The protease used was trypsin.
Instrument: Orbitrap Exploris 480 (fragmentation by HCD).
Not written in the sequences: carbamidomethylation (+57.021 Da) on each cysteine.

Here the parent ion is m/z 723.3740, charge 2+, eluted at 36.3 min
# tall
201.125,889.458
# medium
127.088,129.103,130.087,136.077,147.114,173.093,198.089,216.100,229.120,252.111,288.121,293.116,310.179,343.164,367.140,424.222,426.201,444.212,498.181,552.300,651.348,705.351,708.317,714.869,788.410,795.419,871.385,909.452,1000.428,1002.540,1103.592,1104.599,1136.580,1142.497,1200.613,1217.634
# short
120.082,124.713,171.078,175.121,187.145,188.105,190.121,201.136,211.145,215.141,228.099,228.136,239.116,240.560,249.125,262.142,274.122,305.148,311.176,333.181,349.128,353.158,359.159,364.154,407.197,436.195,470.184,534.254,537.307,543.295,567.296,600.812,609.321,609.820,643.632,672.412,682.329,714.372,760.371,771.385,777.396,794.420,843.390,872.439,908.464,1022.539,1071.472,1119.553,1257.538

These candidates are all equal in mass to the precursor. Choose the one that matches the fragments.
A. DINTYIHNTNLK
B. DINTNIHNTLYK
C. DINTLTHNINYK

C. Counting the matched b and y ions gives 9 for A, 11 for B and 18 for C.

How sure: 0.99
Ions assigned:
129.103 y1-H2O
130.087 y1-NH3
136.077 immonium Y
147.114 y1
187.145 internal TL-CO
188.105 internal NT-CO
198.089 internal NT-H2O
201.125 a2
215.141 internal TL
216.100 internal NT
228.136 internal IN
229.120 b2
239.116 internal TH
252.111 internal HN
310.179 y2
343.164 b3
353.158 internal THN
407.197 y3-NH3
424.222 y3
426.201 b4-H2O
444.212 b4
537.307 y4
543.295 y9-H2O^2
552.300 y9^2
600.812 y10-NH3^2
609.321 y10^2
609.820 y10^2 iso1
651.348 y5
714.372 parent-H2O^2
714.869 parent-NH3^2
771.385 y6-NH3
777.396 b7-H2O
788.410 y6
872.439 y7-NH3
889.458 y7
909.452 b8
1002.540 y8
1022.539 b9
1103.592 y9
1104.599 y9 iso1
1119.553 b10-NH3
1136.580 b10
1200.613 y10-NH3
1217.634 y10